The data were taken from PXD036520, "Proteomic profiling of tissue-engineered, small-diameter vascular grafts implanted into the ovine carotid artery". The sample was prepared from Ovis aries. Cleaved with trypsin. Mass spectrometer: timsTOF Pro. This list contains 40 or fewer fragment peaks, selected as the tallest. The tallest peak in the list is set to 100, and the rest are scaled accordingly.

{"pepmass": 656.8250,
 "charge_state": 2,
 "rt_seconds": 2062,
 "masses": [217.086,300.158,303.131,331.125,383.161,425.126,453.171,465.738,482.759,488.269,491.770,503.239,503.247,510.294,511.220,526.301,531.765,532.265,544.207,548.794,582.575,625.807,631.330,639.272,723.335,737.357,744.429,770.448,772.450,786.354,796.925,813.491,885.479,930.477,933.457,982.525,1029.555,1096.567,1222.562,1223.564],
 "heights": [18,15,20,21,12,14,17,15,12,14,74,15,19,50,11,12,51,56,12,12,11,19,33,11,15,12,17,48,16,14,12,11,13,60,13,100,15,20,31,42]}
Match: TDNPDIFYSLK (prob. 0.99)
PTMs: none; Molecular formula: C60H89N13O20; Calculated mass: 1311.6347 Da; Share of listed intensity explained: 42%; Bond coverage: 5 of 10; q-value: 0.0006; Protein: Thiol proteinase inhibitor (JEQ12_001510, A0A6P3E6V8); Position in protein: 64-74; Protein's organism: Ovis aries
Peak assignments: b2 217.086, a3 303.131, b3 331.125, y8-H2O^2+ 482.759, y8^2+ 491.770, y4 510.294, y9^2+ 548.794, b6-NH3 639.272, int(PDIFYS) 723.335, y6 770.448, y7 885.479, y8 982.525, y9 1096.567